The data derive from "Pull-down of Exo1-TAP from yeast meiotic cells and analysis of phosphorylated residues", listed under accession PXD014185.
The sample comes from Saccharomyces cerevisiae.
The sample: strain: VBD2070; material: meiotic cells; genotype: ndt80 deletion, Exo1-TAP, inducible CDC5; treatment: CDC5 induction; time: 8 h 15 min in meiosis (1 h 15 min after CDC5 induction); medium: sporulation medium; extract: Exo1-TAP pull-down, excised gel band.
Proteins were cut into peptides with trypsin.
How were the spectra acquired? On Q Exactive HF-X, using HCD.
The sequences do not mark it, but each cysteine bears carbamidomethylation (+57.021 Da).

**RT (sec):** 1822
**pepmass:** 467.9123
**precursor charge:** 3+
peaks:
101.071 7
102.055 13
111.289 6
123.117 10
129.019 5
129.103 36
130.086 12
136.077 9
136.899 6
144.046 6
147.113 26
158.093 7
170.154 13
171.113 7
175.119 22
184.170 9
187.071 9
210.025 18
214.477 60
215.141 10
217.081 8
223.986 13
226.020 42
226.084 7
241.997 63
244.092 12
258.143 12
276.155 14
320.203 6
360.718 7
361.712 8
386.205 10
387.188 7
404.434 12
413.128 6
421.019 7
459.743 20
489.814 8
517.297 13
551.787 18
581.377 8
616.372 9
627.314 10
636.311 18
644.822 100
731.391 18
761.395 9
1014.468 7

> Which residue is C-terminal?
Lysine, i.e. K.

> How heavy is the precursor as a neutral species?
1400.715 Da, where the mass equals 3 times (m/z − 1.00728).

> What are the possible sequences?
{"IGENEKDVLQEK": "firm, 99%"}

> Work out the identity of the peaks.
y11^2 at 644.822; y1-H2O at 129.103; y1 at 147.113; y6 at 731.391; y11-NH3^2 at 636.311; y9^2 at 551.787; y2 at 276.155; imm(E) at 102.055; y4 at 517.297; y1-NH3 at 130.086; y2-H2O at 258.143; y3-H2O at 386.205; imm(Q) at 101.071; y3-NH3 at 387.188; b2 at 171.113